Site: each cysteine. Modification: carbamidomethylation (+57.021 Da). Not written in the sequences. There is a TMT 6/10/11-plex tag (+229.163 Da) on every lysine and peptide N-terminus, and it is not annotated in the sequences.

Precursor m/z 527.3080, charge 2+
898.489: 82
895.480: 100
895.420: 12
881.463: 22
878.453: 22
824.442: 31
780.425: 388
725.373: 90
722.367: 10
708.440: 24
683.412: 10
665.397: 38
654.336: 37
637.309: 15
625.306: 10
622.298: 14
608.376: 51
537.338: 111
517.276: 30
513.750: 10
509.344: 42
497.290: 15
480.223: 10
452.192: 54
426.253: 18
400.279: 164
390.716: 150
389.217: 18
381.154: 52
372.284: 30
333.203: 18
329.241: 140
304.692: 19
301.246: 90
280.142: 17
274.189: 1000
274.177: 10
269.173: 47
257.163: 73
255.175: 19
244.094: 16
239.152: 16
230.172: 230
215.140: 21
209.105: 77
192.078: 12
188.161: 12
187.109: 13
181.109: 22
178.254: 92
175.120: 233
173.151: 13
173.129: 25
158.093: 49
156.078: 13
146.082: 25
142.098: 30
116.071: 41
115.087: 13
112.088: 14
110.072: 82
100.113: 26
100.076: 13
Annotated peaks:
  110.072 imm(H)
  112.088 imm(R-NH3)
  158.093 y(1)-NH3
  175.120 y(1)
  181.109 internal AH-CO
  209.105 internal AH
  230.172 whole tag
  244.094 internal AGD
  257.163 y(2)-NH3
  274.189 y(2)
  280.142 internal AHA
  301.246 a(1)
  304.692 b(4)++
  329.241 b(1)
  333.203 b(5)++
  372.284 a(2)
  381.154 internal HAGD
  389.217 y(3)
  390.716 b(6)++
  400.279 b(2)
  509.344 a(3)
  517.276 y(5)
  537.338 b(3)
  608.376 b(4)
  637.309 y(6)-NH3
  654.336 y(6)
  665.397 b(5)
  725.373 y(7)
  780.425 b(6)
Rank 1: VAHAGDVR (confidence 0.99)
Modifications: only the fixed ones
Chemical formula: C42[13C]4H77N14[15N]O13
Theoretical neutral mass: 1052.5930 Da
Precursor mass error: +8.0 ppm
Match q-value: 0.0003
Termini: one end was not made by the enzyme

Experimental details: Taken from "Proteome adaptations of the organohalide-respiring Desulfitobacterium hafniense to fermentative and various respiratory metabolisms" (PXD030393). The sample was obtained from Desulfitobacterium hafniense DCB-2. Recorded for this sample: strain: DCB-2; material: cells; extract: OFF-Gel peptide fraction; fraction: 10. The proteins underwent trypsin digestion. Instrument: Orbitrap Fusion Lumos, HCD.